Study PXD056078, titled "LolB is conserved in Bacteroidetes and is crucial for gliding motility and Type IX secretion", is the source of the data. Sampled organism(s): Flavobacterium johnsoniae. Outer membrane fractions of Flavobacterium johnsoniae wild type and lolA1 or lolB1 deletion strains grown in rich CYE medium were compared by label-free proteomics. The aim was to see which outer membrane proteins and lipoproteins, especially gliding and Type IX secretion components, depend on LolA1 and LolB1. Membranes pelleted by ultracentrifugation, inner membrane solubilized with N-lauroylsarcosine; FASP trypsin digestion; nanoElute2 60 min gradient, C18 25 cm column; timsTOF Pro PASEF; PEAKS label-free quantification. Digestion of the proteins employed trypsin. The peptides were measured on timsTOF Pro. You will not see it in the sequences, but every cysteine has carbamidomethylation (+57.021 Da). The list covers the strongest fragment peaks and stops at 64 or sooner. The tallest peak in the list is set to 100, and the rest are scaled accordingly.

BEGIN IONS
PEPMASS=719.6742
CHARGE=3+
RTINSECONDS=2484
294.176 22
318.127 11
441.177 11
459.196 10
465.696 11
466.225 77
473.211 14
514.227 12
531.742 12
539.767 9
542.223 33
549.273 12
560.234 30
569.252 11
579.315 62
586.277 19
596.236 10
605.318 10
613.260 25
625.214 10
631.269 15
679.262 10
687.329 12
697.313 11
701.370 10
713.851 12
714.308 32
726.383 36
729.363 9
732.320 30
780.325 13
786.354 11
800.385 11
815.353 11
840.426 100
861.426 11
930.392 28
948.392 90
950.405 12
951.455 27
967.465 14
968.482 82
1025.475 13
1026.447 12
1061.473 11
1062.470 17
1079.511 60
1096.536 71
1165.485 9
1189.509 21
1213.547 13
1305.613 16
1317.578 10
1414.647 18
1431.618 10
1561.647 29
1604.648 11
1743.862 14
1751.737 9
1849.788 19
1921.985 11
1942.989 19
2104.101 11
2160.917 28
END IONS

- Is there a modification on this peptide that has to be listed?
  No.

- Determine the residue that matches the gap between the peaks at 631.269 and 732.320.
  For a gap of 101.051, the match is threonine (T), with residue mass 101.048.

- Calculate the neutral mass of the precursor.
  The expression (m/z − 1.00728) × 3 evaluates to 2156.001 Da.

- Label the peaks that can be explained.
  294.18 (y2 +FK), 466.23 (y4 +GD), 579.32 (y5 +I), 726.38 (y6 +F), 840.43 (y7 +N), 968.48 (y8 +Q), 1096.54 (y9 +Q), 605.32 (y10^2+ +I), 560.23 (b5), 631.27 (b6 +A), 732.32 (b7 +T), 948.39 (b9 +TD), 1061.47 (b10 +I), 1317.58 (b12 +QQ), 1431.62 (b13 +N), 951.46 (y8-NH3), 1079.51 (y9-NH3), 539.77 (y9-H2O^2+), 441.18 (b4-H2O), 542.22 (b5-H2O), 613.26 (b6-H2O), 714.31 (b7-H2O), 815.35 (b8-H2O), 930.39 (b9-H2O)

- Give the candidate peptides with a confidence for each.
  {"ENSQTATTDIQQNFIGDFK": 0.99}

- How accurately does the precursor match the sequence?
  The deviation from the calculated m/z of 719.6747 is -0.7 ppm.

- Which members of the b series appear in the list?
  b5, b6, b7, b9, b10, b12 and b13.

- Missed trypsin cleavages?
  None were missed.

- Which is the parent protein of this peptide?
  TonB-dependent receptor (BKM63_12410, A0A1J7BRV5), residues 429 to 447; number of other genes with the same peptide: 1.